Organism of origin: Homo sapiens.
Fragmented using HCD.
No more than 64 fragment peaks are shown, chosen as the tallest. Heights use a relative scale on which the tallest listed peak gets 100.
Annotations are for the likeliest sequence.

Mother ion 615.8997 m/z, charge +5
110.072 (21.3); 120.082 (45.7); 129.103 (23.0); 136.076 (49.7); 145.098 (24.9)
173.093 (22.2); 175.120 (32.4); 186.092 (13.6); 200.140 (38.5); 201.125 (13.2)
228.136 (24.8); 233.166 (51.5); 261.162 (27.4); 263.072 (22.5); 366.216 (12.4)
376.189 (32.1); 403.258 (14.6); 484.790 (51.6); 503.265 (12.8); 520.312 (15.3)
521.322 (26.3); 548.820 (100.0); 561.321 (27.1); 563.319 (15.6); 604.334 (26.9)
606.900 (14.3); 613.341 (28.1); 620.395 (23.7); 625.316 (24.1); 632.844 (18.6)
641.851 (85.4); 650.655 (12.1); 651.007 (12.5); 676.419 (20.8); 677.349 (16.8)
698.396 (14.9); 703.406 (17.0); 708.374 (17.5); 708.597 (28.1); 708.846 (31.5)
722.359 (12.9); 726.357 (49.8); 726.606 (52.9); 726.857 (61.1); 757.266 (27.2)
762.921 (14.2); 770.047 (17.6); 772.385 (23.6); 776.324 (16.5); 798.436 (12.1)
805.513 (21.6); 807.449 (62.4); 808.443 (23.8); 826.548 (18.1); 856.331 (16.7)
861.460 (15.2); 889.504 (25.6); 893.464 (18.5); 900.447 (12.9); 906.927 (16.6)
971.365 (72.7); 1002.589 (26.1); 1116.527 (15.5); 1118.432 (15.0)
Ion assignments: y1+ +R (175.12) | y4+ +FKA (521.32) | y4++ (261.16) | y5+ +V (620.40) | y7+ +GK (805.51) | y7++ (403.26) | y8++ +Y (484.79) | y9++ +A (520.31) | y10++ +G (548.82) | y10+++ (366.22) | y11++ +E (613.34) | y12++ +G (641.85) | y13++ +I (698.40) | y14++ +E (762.92) | y15++ +A (798.44) | y11-H2O++ (604.33) | y12-H2O++ (632.84) | F immonium (120.08) | Y immonium (136.08)
Peptide candidates:
1. GLC[+57.0215]RADQQYEC[+57.0215]VAEIGEGAYGKVFKAR, probable, 90%
Calculated monoisotopic mass: 3074.4702 Da | Precursor mass error: -2.6 ppm | Share of listed intensity explained: 35% | Cleavages seen: 12 of 26 | Source protein: Cyclin-dependent kinase 6 (CDK6, Q00534) | Protein positions: 5-31 | Taxon: Homo sapiens | Measured neutral mass: 3074.462 Da | Order not fixed by the main ion series: G1-V12, G21-K22, F24-A26